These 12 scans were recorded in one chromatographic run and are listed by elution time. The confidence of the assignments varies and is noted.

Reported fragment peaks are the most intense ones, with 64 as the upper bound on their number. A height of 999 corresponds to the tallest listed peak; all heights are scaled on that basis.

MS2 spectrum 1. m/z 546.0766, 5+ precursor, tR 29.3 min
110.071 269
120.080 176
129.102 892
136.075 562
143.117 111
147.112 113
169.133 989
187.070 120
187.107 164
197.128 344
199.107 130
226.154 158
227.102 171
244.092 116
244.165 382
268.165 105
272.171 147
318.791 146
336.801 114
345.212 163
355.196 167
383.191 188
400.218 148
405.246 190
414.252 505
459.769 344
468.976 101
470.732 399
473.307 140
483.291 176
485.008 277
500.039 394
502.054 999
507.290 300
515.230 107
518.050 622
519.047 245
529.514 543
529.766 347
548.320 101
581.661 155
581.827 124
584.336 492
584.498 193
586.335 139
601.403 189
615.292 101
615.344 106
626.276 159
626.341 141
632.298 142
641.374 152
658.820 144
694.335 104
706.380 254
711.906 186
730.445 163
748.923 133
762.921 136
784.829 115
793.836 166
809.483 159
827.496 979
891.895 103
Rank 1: PVADQDQCIRHYEGSTVPEKKTPK
Match confidence: 99%
Alternative assignments: none in contention
PTMs: none; Backbone bonds with an ion: 13 of 23; Protein: Haptoglobin (HP, P00738)
Peak identities: {"immonium H": 110.071, "y1-H2O+": 129.102, "immonium Y": 136.075, "y1+": 147.112, "a2+": 169.133, "b2+": 197.128, "y2-H2O+": 226.154, "y2+": 244.165, "b3+": 268.165, "y3+": 345.212, "a4+": 355.196, "b4+": 383.191, "y7-H2O++": 405.246, "y7++": 414.252, "y4+": 473.307, "int. PEKK": 483.291, "int. PEKKT": 584.336, "y11++": 586.335, "y5+": 601.403, "b6+": 626.276, "b11++": 632.298, "y6+": 730.445, "y7-H2O+": 809.483, "y7+": 827.496, "b16-H2O++": 891.895}

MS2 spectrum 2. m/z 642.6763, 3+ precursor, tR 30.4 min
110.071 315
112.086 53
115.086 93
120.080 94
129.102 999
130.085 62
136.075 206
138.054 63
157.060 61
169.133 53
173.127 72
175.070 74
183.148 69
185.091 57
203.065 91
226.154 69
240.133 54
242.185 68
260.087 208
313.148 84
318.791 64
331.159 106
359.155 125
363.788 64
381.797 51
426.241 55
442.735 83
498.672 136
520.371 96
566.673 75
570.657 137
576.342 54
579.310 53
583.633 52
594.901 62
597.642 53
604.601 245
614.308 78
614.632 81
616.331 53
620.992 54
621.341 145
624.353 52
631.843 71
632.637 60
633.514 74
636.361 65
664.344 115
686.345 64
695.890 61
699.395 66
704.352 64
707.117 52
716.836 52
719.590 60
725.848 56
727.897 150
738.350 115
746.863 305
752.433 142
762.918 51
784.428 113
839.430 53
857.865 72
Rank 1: SDGVIKVFNDM[+15.9949]KVRKSS
Match confidence: 90%
Alternative assignments: none in contention
PTMs: oxidation on M11; Backbone bonds with an ion: 7 of 16; Protein: Cofilin-1 (CFL1, P23528)
Peak identities: {"immonium R-NH3": 112.086, "immonium F": 120.080, "a2+": 175.070, "b2+": 203.065, "b3+": 260.087, "a4+": 331.159, "b4+": 359.155, "y7++": 426.241, "y5+": 576.342, "y10++": 614.308, "precursor-CH4SO+++": 621.341, "y12-CH4SO++": 695.890, "b7+": 699.395, "y12++": 727.897, "y13-CH4SO++": 752.433, "y13++": 784.428}

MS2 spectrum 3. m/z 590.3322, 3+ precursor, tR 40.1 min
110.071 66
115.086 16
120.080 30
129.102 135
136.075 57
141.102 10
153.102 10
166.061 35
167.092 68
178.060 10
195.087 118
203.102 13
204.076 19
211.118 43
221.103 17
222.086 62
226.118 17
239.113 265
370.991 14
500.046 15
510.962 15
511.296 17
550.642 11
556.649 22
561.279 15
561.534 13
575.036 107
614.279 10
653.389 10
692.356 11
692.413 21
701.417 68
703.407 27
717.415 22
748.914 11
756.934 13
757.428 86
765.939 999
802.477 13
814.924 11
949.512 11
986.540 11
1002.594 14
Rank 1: THPQFRSIVSALKRE
Match confidence: 90%
Alternative assignments: none in contention
PTMs: none; Backbone bonds with an ion: 7 of 14; Protein: Complement C5 (C5, P01031)
Peak identities: {"immonium H": 110.071, "immonium F": 120.080, "a2+": 211.118, "b2-H2O+": 221.103, "int. PQ": 226.118, "b2+": 239.113, "y13+++": 510.962, "y13+++ M+1": 511.296, "y14+++": 556.649, "y11++": 653.389, "y6+": 703.407, "y12++": 717.415, "y13-H2O++": 756.934, "y13-NH3++": 757.428, "y13++": 765.939, "y7+": 802.477, "y9+": 1002.594}

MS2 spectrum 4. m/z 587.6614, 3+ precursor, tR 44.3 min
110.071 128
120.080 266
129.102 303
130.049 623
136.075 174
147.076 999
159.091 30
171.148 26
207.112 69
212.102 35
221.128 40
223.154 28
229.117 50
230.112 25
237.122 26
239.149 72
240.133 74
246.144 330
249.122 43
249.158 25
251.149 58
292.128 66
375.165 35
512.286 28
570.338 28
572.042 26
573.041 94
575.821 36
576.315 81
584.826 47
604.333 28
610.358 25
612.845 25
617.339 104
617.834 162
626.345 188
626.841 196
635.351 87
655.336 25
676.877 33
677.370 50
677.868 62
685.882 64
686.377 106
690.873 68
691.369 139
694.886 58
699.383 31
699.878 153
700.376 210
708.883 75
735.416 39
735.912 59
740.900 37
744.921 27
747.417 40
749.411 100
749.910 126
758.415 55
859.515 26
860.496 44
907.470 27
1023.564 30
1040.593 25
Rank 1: QKKEIHLYQTFVVQ
Match confidence: 90%
Alternative assignments: none in contention
PTMs: none; Backbone bonds with an ion: 6 of 13; Protein: Cytokine receptor common subunit gamma (IL2RG, P31785)
Peak identities: {"immonium H": 110.071, "b2-H2O++": 120.080, "y1-NH3+": 130.049, "immonium Y": 136.075, "y1+": 147.076, "int. QT-H2O": 212.102, "int. TF-CO": 221.128, "int. IH-CO": 223.154, "y2-NH3+": 229.117, "int. QT": 230.112, "b2-H2O+": 239.149, "b2-NH3+": 240.133, "y2+": 246.144, "int. TF": 249.122, "int. IH": 251.149, "int. YQ": 292.128, "b8-NH3++": 512.286, "b9-H2O++": 575.821, "b9-NH3++": 576.315, "b9++": 584.826, "b5-NH3+": 610.358, "b10-H2O++": 626.345, "b10-NH3++": 626.841, "b10++": 635.351, "b11-H2O++": 699.878, "b11-NH3++": 700.376, "b11++": 708.883, "b6-NH3+": 747.417, "b12-H2O++": 749.411, "b12-NH3++": 749.910, "b12++": 758.415, "b7-H2O+": 859.515, "b7-NH3+": 860.496, "b8-NH3+": 1023.564, "b8+": 1040.593}

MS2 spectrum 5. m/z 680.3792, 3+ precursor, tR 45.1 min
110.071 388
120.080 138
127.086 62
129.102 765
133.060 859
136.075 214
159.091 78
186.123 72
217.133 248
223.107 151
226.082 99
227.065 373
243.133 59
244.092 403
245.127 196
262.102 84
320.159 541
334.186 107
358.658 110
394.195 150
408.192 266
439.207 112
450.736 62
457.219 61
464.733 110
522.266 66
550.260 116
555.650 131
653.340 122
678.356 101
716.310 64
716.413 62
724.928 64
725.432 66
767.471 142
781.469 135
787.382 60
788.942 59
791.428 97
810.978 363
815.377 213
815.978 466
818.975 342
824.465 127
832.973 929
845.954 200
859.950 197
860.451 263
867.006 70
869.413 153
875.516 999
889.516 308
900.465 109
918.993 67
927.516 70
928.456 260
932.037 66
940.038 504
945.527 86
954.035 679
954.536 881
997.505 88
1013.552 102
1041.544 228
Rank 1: GKKLRVFVYRNSLCIEN
Match confidence: 90%
Alternative assignments: none in contention
PTMs: none; Backbone bonds with an ion: 6 of 16; Protein: Transforming growth factor-beta-induced protein ig-h3 (TGFBI, Q15582)
Peak identities: {"immonium F": 120.080, "y1+": 133.060, "immonium Y": 136.075, "b2+": 186.123, "y2-H2O+": 244.092, "y2+": 262.102, "b12-NH3++": 716.413, "b12++": 724.928, "b12++ M+1": 725.432, "b13++": 781.469, "b14-NH3++": 824.465, "b14++": 832.973, "b15++": 889.516, "y15-NH3++": 918.993, "b16-NH3++": 945.527, "b16++": 954.035, "b16++ M+1": 954.536}
Apparently also in the isolation window: DGSHRYVILKSEPVHPFG (3+, m/z 680.02): y2+ 223.107, y3+ 320.159, y4+ 457.219, y6+ 653.340, b6+ 716.310, b7+ 815.377, y8+ 869.413, b8+ 928.456, y9+ 997.505, b9+ 1041.544

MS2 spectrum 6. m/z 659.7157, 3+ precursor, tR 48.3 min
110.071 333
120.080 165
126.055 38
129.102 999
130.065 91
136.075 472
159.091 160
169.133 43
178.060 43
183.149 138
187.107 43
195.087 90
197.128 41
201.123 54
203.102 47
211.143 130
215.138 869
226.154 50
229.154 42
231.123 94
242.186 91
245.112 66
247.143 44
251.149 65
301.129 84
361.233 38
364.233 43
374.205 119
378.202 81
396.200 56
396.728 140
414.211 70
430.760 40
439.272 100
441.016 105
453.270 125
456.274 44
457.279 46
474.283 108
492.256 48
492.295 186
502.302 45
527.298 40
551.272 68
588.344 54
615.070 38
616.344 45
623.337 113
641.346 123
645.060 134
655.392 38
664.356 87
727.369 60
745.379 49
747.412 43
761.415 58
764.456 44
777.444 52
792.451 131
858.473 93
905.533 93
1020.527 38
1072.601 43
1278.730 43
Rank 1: LKHYLHIIENKPLYPV
Match confidence: 90%
Alternative assignments: none in contention
PTMs: none; Backbone bonds with an ion: 7 of 15; Protein: Phenylalanine--tRNA ligase beta subunit (FARSB, Q9NSD9)
Peak identities: {"immonium H": 110.071, "immonium Y": 136.075, "y2-H2O+": 197.128, "y2+": 215.138, "b2+": 242.186, "b3-H2O+": 361.233, "int. LHI": 364.233, "int. PLY": 374.205, "y3+": 378.202, "b6++": 396.728, "int. HYL": 414.211, "b7++": 453.270, "int. KPLY": 502.302, "int. YLHI": 527.298, "int. HYLH": 551.272, "y5+": 588.344, "b5+": 655.392, "a6+": 764.456, "b6+": 792.451, "b7+": 905.533, "y9+": 1072.601}

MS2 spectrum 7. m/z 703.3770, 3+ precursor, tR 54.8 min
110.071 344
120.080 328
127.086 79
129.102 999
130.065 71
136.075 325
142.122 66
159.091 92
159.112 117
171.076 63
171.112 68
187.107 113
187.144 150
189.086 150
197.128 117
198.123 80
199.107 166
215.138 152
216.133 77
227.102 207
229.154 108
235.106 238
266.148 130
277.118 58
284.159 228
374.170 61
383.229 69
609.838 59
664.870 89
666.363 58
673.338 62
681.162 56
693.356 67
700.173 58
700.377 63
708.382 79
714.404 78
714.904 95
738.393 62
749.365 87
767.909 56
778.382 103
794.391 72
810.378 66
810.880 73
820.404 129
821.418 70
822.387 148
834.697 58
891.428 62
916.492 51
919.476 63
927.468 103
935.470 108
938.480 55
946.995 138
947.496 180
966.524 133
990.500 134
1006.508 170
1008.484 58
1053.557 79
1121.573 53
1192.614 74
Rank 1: KSPEDLERLLPHKVFEGN
Match confidence: 60%
Alternative assignments: none in contention
Peak identities: {"immonium H": 110.071, "immonium F": 120.080, "b2-H2O+": 198.123, "b2-NH3+": 199.107, "b2+": 216.133, "y6+": 693.356, "b12++": 708.382, "int. PHKVFE": 738.393, "y8+": 927.468, "y16-NH3++": 938.480, "y16++": 946.995, "y16++ M+1": 947.496, "y17++": 990.500}

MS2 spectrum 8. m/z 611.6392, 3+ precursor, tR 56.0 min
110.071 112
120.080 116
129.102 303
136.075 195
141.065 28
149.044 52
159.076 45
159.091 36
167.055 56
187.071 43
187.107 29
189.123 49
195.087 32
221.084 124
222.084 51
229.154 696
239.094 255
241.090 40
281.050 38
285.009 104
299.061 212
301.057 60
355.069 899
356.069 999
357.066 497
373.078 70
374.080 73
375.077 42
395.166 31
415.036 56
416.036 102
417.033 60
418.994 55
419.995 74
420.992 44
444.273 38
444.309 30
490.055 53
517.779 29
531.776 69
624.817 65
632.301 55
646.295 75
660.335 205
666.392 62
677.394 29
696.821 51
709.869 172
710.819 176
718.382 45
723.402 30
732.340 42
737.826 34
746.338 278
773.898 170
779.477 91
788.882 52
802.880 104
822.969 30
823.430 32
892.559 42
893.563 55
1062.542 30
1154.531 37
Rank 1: KKGDTFSCMVGHEALPL
Match confidence: 90%
Alternative assignments: none in contention
PTMs: none; Backbone bonds with an ion: 6 of 16; Protein: Immunoglobulin heavy constant alpha 1 (IGHA1, P01876)
Peak identities: {"immonium H": 110.071, "immonium F": 120.080, "b2++": 129.102, "y2+": 229.154, "int. GHEA": 395.166, "b12++": 646.295, "b6-NH3+": 660.335, "b13++": 710.819, "y7-H2O+": 718.382, "b14-NH3++": 737.826, "b14++": 746.338, "b15++": 802.880, "b11+": 1154.531}

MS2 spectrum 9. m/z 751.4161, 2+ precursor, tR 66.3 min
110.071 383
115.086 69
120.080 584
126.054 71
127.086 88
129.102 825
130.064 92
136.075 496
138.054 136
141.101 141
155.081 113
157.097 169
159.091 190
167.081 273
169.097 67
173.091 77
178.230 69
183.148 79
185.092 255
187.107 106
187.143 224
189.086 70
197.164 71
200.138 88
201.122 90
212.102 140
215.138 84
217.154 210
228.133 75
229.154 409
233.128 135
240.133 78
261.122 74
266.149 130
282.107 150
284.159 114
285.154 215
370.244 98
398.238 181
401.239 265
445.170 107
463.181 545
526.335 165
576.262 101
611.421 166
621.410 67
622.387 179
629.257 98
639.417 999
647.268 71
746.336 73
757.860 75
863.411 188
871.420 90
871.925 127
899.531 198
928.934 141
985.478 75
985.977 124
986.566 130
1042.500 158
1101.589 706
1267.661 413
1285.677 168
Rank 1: KLGNLLPYSDPSVV
Match confidence: 90%
Alternative assignments: none in contention
PTMs: none; Backbone bonds with an ion: 6 of 13; Protein: Phospholipid-transporting ATPase ABCA1 (ABCA1, O95477)
Peak identities: {"immonium Y": 136.075, "y2+": 217.154, "int. PSV-H2O": 266.149, "int. PSV": 284.159, "int. LGN": 285.154, "int. LGNL": 398.238, "y4+": 401.239, "int. PYSD": 463.181, "b5+": 526.335, "a6+": 611.421, "b6-H2O+": 621.410, "b6-NH3+": 622.387, "b6+": 639.417, "int. PYSDPS": 647.268, "y8+": 863.411, "b8+": 899.531, "b9+": 986.566, "b10+": 1101.589, "b12-H2O+": 1267.661, "b12+": 1285.677}

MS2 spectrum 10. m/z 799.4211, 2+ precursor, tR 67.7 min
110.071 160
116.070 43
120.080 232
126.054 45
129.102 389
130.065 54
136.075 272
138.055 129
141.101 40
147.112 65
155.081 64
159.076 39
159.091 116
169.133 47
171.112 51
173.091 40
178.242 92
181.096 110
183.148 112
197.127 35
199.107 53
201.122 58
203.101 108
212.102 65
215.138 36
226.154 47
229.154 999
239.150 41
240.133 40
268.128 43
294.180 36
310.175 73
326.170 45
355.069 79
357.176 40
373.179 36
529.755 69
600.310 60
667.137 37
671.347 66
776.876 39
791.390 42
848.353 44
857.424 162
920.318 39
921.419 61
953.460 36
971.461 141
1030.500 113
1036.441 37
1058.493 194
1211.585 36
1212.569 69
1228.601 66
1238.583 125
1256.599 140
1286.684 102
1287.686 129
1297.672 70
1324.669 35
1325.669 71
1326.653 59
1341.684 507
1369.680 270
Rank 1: ESRINAWNSPTLPI
Match confidence: 99%
Alternative assignments: none in contention
PTMs: none; Backbone bonds with an ion: 8 of 13; Protein: UDP-glucose 6-dehydrogenase (UGDH, O60701)
Peak identities: {"immonium W": 159.091, "y2+": 229.154, "b3+": 373.179, "b9++": 529.755, "b5+": 600.310, "b6+": 671.347, "b7+": 857.424, "b8-H2O+": 953.460, "b8+": 971.461, "a9+": 1030.500, "b9+": 1058.493, "a11+": 1228.601, "b11-H2O+": 1238.583, "b11+": 1256.599, "a12+": 1341.684, "b12+": 1369.680}

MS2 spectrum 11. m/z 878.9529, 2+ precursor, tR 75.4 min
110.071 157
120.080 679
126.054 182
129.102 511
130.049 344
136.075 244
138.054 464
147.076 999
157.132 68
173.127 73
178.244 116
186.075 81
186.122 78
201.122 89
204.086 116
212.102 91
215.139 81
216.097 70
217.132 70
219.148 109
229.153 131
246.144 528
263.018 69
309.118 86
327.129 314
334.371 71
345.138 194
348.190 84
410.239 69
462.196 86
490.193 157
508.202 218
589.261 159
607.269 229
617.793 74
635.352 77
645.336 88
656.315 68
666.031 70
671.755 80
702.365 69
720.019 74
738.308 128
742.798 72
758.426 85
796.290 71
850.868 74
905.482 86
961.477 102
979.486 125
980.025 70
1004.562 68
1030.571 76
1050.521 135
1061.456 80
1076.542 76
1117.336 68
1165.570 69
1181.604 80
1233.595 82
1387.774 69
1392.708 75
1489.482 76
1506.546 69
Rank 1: ESQYVMKIANSLFVQ
Match confidence: 99%
Alternative assignments: none in contention
PTMs: none; Backbone bonds with an ion: 8 of 14; Protein: Neuroserpin (SERPINI1, Q99574)
Peak identities: {"immonium F": 120.080, "y1-NH3+": 130.049, "immonium Y": 136.075, "y1+": 147.076, "int. SL-CO": 173.127, "int. SL": 201.122, "int. SQ": 216.097, "y2+": 246.144, "b3-H2O+": 327.129, "b3+": 345.138, "int. SLF": 348.190, "b4-H2O+": 490.193, "b4+": 508.202, "b5-H2O+": 589.261, "b5+": 607.269, "b11-NH3++": 617.793, "b6+": 738.308, "b8-H2O+": 961.477, "b8+": 979.486, "b9+": 1050.521, "b11-H2O+": 1233.595}

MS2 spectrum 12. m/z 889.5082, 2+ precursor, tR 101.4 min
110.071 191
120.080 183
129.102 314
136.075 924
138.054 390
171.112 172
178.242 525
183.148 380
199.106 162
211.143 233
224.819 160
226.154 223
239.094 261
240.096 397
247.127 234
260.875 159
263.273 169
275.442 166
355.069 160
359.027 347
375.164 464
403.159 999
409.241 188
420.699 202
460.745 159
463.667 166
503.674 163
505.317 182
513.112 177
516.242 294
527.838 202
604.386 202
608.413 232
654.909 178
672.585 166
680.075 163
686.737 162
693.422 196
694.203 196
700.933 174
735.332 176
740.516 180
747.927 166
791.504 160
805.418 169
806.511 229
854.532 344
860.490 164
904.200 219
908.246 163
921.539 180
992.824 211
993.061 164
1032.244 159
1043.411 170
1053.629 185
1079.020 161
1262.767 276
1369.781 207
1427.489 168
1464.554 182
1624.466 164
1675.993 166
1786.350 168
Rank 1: [-17.0265]-QQYLPLPTPKVIGIDL
Match confidence: 90%
Alternative assignments: none in contention
PTMs: cyclisation to pyroglutamate on the N-terminus; Backbone bonds with an ion: 5 of 15; Protein: Heat shock 70 kDa protein 13 (HSPA13, P48723)
Peak identities: {"immonium Y": 136.075, "b2+": 240.096, "y2+": 247.127, "a3+": 375.164, "b3+": 403.159, "int. PLPT": 409.241, "b4+": 516.242, "int. PKVIGI": 608.413, "b7-H2O+": 805.418, "y8+": 854.532, "y12+": 1262.767}

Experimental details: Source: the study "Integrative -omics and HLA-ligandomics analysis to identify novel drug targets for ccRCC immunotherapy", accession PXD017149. The sample material stems from Homo sapiens. The sample: material: tumor tissue; clinical group: clear cell renal cell carcinoma; extract: HLA class II peptides (Tü39 and L243 immunoprecipitation). Digestion protocol: none (no protease). Instrument = LTQ Orbitrap; fragmentation = HCD.